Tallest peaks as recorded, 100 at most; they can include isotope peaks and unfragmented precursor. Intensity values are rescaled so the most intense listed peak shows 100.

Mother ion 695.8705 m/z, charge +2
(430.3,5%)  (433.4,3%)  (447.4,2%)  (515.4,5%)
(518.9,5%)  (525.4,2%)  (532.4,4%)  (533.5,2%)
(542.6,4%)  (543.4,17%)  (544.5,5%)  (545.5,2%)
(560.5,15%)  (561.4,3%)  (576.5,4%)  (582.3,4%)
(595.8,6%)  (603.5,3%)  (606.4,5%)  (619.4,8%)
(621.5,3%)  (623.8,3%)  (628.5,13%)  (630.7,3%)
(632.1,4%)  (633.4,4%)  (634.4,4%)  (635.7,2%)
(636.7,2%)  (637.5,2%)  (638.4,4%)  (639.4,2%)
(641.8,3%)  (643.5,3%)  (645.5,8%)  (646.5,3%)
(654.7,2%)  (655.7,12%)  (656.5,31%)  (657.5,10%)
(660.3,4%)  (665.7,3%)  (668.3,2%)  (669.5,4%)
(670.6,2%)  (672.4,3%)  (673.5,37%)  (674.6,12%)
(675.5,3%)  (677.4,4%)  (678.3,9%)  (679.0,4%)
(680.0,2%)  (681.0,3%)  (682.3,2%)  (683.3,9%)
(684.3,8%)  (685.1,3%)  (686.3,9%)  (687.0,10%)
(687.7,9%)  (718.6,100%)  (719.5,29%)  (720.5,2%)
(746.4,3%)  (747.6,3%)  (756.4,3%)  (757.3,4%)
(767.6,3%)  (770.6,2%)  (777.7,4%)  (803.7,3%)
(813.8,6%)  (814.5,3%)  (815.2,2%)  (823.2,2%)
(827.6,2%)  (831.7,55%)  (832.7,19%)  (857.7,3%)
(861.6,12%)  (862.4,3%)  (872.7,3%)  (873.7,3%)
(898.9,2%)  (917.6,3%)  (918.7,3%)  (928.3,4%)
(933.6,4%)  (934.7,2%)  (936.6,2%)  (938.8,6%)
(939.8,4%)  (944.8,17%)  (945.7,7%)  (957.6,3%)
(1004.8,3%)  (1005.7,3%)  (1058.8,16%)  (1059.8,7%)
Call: GAGFNIIPSSTGAAK (99%)
Formula: C61H99N17O20; Calculated monoisotopic mass: 1389.7252 Da; Error: +0.9 ppm; Share of listed intensity explained: 56%; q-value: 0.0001; Neutral mass: 1389.726 Da
Peak annotations:
ion	m/z
y8	718.6
y9	831.7
b7	673.5
b7-17	656.5
y8+i	719.5
y9+i	832.7
b6-17	543.4
y10	944.8
y11	1058.8
b6	560.5
b7+i	674.6
precursor-18^2	687.0
b7-17+i	657.5
y10+i	945.7
y11+i	1059.8
b6-17+i	544.5
a6	532.4
b6+i	561.4
y7	621.5
b9	857.7
b8	770.6

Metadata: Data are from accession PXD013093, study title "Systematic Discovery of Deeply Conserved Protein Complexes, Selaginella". The sample analysed here came from Selaginella moellendorffii. Recorded for this sample: run type: fraction series; material: green tissue; extract: native protein extract, size exclusion chromatography; fraction: SEC fraction 26. The peptides come from proteins digested with trypsin. Instrument: Orbitrap Fusion Lumos. Fragment masses are of low resolution, good to about 0.5 m/z.